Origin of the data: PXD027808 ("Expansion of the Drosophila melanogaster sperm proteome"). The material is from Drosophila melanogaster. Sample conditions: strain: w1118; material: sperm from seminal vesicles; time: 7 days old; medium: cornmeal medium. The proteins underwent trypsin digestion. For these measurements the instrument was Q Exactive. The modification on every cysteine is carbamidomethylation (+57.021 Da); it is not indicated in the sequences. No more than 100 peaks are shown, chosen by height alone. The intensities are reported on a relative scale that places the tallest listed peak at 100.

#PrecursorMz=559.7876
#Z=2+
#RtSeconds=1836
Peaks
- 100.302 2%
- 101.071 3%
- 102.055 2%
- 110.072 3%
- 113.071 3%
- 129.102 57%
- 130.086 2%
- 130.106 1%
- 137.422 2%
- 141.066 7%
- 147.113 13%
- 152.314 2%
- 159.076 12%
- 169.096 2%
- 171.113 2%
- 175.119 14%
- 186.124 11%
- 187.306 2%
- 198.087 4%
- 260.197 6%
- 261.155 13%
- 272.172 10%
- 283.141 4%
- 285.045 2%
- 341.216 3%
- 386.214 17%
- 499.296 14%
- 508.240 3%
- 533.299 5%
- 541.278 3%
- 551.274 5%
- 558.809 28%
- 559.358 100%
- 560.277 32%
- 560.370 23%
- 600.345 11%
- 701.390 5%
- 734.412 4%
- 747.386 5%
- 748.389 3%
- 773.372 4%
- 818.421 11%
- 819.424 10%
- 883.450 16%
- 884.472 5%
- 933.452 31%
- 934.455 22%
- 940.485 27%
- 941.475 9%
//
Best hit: GKDADVSGELK [0.99]
Molecular formula: C46H79N13O19
Precursor mass error: -0.8 ppm
Matched intensity: 32%
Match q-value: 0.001
Precursor neutral mass: 1117.561 Da
Order not shown by the fragments: G1-K2, D5-E9
Marked peaks: immonium E 102.06, y1-H2O 129.10, y1-NH3 130.09, y1-H2O isotope 130.11, y1 147.11, b2-NH3 169.10, b2 186.12, y2 260.20, b3-H2O 283.14, prec-NH3++ 551.27, y7 747.39, y7 isotope 748.39, y8 818.42, y8 isotope 819.42, y9 933.45, y9 isotope 934.46